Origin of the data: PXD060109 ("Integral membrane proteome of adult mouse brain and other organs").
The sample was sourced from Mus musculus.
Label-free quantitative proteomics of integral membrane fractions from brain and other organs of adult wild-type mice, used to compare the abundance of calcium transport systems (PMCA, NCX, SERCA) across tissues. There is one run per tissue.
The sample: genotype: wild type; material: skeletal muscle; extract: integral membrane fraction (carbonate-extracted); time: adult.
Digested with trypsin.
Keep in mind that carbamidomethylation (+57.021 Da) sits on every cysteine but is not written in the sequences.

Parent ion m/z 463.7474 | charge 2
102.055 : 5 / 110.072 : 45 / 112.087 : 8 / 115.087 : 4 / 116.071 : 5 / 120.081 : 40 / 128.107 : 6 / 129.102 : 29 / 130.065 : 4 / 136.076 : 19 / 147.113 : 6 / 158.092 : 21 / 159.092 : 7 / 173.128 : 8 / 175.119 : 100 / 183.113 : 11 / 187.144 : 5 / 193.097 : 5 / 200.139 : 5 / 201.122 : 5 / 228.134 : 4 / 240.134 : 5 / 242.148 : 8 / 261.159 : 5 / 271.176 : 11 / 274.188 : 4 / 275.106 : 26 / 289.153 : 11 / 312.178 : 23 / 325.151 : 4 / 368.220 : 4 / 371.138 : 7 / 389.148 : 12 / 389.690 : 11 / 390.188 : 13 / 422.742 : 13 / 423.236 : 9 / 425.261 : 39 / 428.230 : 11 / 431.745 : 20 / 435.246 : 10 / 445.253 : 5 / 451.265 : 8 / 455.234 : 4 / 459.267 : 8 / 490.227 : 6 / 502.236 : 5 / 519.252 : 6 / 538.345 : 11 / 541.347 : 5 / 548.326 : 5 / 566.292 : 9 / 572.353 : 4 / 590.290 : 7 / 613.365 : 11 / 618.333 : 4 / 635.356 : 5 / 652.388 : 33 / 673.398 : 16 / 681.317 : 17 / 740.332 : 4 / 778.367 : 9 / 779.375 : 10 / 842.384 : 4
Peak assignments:
175.119	y1
312.178	y2
425.261	y3
538.345	y4
652.388	y5
275.106	b2
389.148	b3
502.236	b4
158.092	y1-NH3
635.356	y5-NH3
325.151	b3-CH4SO
371.138	b3-H2O
431.745	prec-CH4SO²⁺
455.234	prec-NH3²⁺
200.139	int. NI-CO
228.134	int. NI
110.072	H immonium
112.087	R-NH3 immonium
Peptide matches:
1) [Formyl]-VM[Oxidation]NILHR | strong, 90%
Monoisotopic mass: 925.4804 Da; Share of listed intensity explained: 47%; Cleavages seen: 5 of 6; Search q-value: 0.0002; Protein match: NADH-ubiquinone oxidoreductase 75 kDa subunit, mitochondrial (Ndufs1, Q91VD9); Location: 512-518; Taxon: Mus musculus